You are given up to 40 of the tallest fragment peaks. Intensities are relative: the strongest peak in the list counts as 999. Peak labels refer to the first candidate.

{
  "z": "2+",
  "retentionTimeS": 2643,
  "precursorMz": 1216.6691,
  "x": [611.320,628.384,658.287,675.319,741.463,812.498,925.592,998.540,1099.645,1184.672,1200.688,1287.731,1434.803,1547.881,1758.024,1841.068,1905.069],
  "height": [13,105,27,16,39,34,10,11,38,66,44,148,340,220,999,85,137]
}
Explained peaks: y(6) 628.38, y(7) 741.46, y(8) 812.50, y(9) 925.59, y(11) 1099.65, y(12) 1200.69, y(13) 1287.73, y(14) 1434.80, y(15) 1547.88, y(17) 1758.02, y(18) 1905.07, b(7) 675.32, b(10) 998.54, y(18)-CH4SO 1841.07, b(7)-CH4SO 611.32, b(7)-NH3 658.29, precursor-CH4SO++ 1184.67
Candidate peptides:
#1 VNSAGVM(+15.99)PIIFSTSSLALPATLAR (0.90)
Mods: oxidation on M7
Elemental formula: C108H182N28O33S
Share of listed intensity explained: 100%
Cleavages seen: 11 of 23
Residues whose order the peaks leave open: V1-V6, P8-I9, P19-R24

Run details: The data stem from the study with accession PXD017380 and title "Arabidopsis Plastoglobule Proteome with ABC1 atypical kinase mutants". Taxonomy: Arabidopsis thaliana. Conditions of this sample: strain: Col-0; time: 2.5 weeks growth; medium: soil, 16 hour photoperiod. Digest: trypsin. Tandem mass spectra were obtained on Q Exactive.